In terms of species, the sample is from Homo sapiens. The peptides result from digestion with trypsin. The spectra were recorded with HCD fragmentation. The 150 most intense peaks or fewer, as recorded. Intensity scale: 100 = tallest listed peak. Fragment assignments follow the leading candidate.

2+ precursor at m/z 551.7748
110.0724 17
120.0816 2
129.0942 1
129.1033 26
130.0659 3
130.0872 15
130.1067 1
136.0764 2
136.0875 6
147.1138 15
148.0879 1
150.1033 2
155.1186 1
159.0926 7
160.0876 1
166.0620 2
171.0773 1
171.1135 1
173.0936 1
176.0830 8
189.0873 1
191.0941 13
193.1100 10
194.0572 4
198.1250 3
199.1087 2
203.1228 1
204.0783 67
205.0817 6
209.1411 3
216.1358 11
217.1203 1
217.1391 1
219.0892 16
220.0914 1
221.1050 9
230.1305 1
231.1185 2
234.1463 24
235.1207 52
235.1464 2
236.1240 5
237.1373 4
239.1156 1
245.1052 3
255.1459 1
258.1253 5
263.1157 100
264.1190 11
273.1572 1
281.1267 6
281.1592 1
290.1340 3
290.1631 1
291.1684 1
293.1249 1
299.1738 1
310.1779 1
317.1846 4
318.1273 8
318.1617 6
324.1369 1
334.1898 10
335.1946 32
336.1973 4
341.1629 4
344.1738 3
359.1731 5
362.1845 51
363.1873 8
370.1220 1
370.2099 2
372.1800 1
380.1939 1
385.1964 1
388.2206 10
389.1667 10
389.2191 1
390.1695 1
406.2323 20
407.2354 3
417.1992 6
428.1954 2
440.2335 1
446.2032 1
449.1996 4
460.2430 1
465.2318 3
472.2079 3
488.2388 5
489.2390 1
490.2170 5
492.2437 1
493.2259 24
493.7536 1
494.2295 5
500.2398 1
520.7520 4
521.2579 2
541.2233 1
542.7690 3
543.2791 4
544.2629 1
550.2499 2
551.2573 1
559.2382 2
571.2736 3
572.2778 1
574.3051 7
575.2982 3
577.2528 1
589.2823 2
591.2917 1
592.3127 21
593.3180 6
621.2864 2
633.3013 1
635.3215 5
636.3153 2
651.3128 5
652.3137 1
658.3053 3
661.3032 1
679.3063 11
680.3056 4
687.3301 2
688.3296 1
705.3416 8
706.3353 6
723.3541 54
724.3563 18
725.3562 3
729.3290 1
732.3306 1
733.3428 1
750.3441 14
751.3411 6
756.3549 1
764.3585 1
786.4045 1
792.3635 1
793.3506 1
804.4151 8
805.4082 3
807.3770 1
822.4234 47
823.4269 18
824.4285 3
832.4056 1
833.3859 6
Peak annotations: y1 (147.1138); y2 (234.1463); y3 (335.1946); y4 (406.2323); y5 (592.3127); y6 (723.3541); y6++ (362.1845); y7 (822.4234); b2 (281.1267); b3 (380.1939); y1-H2O (129.1033); y1-NH3 (130.0872); y2-H2O (216.1358); y2-NH3 (217.1203); y3-H2O (317.1846); y4-H2O (388.2206); y5-H2O (574.3051); y6-H2O (705.3416); y7-H2O (804.4151); b2-H2O (263.1157); b4-H2O (493.2259); b5-H2O (679.3063); b6-H2O (750.3441); prec-H2O++ (542.7690); internal-TS-H2O (171.0773); internal-AT (173.0936); internal-TS (189.0873); internal-VM-CO (203.1228); internal-HV-CO (209.1411); internal-WA-CO (230.1305); internal-VM (231.1185); internal-HV (237.1373); internal-WA (258.1253); internal-MW-CO (290.1340); internal-MW (318.1273); internal-WAT-H2O (341.1629); internal-WAT (359.1731); internal-MWA (389.1667); internal-VMW (417.1992); internal-WATS (446.2032); internal-VMWA (488.2388); internal-MWAT (490.2170); imm(H) (110.0724); imm(W) (159.0926); y1-H2O M+1 (130.1067); y2-H2O M+1 (217.1391); b2-H2O M+1 (264.1190); y3 M+1 (336.1973); internal-MWA M+1 (390.1695); y4 M+1 (407.2354); internal-VMWA M+1 (489.2390); b4-H2O M+1 (494.2295); y5 M+1 (593.3180); b5-H2O M+1 (680.3056); y6 M+1 (724.3563); y6 M+2 (725.3562); b6-H2O M+1 (751.3411); y7 M+1 (823.4269); y7 M+2 (824.4285)
ID: [Acetyl]-THVMWATSK
Probability: 99%
Molecular formula: C49H75N13O14S; Monoisotopic mass: 1101.5277 Da; Precursor mass error: +6.6 ppm; Species: Homo sapiens; Observed mass: 1101.535 Da; Order taken from the database: T1-H2